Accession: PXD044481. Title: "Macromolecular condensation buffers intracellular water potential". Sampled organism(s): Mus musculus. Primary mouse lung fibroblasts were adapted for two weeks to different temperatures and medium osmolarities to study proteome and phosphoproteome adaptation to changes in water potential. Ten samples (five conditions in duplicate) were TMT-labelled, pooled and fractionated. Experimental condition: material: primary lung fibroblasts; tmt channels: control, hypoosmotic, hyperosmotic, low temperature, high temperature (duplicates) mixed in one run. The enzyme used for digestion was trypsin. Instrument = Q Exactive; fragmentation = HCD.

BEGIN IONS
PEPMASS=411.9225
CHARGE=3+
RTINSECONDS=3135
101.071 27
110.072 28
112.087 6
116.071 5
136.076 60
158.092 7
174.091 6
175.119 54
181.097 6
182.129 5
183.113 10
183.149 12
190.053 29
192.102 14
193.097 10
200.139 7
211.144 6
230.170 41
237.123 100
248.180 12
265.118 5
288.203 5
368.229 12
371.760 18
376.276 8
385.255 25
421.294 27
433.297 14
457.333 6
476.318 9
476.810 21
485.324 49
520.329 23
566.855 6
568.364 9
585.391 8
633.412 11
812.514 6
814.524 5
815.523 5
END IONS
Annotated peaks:
175.119,y1
288.203,y2
385.255,y3
371.760,y4++
421.294,y5++
485.324,y6++
566.855,y7++
265.118,b2
158.092,y1-NH3
368.229,y3-NH3
476.810,y6-NH3++
237.123,a2
183.149,PI-CO internal
211.144,PI internal
457.333,VK(tmt) internal
585.391,QVK(tmt) internal
101.071,imm. Q
112.087,imm. R-NH3
136.076,imm. Y
230.170,whole tag
Interpretation: TYQVK(tmt)PIR
Estimated confidence: secure
Alternative assignments: none close
Calculated monoisotopic mass: 1232.7444 Da; Precursor error: +1.0 ppm; Intensity explained: 69%; Cleavages seen: 7 of 7; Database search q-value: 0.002